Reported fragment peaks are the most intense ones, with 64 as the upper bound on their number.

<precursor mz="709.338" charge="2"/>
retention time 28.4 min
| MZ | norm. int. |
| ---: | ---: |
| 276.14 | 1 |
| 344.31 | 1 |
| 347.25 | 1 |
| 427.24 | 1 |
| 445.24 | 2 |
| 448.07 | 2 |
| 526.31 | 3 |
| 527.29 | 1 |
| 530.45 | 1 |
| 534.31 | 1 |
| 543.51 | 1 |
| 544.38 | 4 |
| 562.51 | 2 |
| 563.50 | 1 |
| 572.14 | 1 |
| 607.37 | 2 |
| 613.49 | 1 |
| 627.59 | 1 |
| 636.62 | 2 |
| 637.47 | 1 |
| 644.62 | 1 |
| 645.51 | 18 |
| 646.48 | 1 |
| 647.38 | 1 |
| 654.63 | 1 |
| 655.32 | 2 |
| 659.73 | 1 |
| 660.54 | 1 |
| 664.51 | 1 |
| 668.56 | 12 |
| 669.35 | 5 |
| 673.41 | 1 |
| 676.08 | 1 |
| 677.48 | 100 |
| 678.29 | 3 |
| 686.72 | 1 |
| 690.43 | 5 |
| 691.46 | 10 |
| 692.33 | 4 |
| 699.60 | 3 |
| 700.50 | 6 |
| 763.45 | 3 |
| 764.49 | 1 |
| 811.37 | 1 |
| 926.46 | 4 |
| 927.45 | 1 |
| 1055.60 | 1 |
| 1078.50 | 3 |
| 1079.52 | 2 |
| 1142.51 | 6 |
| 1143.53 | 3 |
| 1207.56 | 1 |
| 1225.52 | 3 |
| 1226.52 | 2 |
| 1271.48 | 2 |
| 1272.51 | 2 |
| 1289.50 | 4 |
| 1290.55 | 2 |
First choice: KM(ox)SEYGVM(ox)LAEK (99%)
Mods: oxidation on M2 and oxidation on M8
Elemental formula: C60H100N14O21S2
Calculated monoisotopic mass: 1416.6629 Da
Share of listed intensity explained: 15%
Bonds covered: 3 of 11
Precursor neutral mass: 1416.661 Da
Order not shown by the fragments: M2-E4, G6-K12
Marked peaks: y7 (763.45), y8 (926.46), y11 (1289.50), y11 2+ (645.51), p-H2O 2+ (700.50), y7 isotope (764.49), y8 isotope (927.45), y11 isotope (1290.55)

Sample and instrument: The peptides result from digestion with trypsin. Data were collected with CID fragmentation on LTQ Orbitrap Velos. Low-resolution MS/MS; allow 0.5 m/z on fragment masses.